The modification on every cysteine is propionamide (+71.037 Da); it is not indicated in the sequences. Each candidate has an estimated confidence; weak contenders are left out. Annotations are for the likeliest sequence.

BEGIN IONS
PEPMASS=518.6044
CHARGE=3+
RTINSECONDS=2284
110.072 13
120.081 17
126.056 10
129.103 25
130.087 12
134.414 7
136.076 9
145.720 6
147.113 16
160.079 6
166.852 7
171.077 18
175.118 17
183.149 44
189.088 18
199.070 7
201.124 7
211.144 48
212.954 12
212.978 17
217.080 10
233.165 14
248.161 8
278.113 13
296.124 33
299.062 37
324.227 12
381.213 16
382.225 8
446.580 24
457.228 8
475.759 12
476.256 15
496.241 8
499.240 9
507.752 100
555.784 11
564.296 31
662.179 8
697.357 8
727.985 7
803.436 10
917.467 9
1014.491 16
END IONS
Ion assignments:
  147.11 y1 +K
  248.16 y2 +T
  496.24 y4 +TM[+15.9949]
  1014.49 y9
  507.75 y9 2+
  564.30 y10 2+ +L
  446.58 y12 3+ +PL
  217.08 b2 +ES
  129.10 y1-H2O
  130.09 y1-NH3
  499.24 y9-NH3 2+
  555.78 y10-NH3 2+
  199.07 b2-H2O
  296.12 b3-H2O
  189.09 a2
  183.15 int. PL-CO
  201.12 int. VT
  211.14 int. PL
  324.23 int. PLL
  110.07 H immonium
Sequence: ESPLLPANHVTM[+15.9949]TK
Estimated confidence: 99%
Other possibilities: none in contention
Mods: oxidation on M12
Chemical formula: C67H112N18O22S
Monoisotopic mass: 1552.7919 Da
Error: -0.4 ppm
Intensity explained: 61%
Bonds covered: 6 of 13
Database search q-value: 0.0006
Precursor neutral mass: 1552.791 Da
Residues whose order the peaks leave open: E1-S2, P3-L4, P6-V10, T11-M12

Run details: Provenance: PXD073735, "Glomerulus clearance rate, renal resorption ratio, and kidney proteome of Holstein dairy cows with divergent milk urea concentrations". Derived from Bos taurus. Sample details: strain: German Holstein; material: kidney cortex and medulla; medium: total mixed ration, 15% crude protein. Protein digestion was performed with trypsin. Instrument: Q Exactive HF.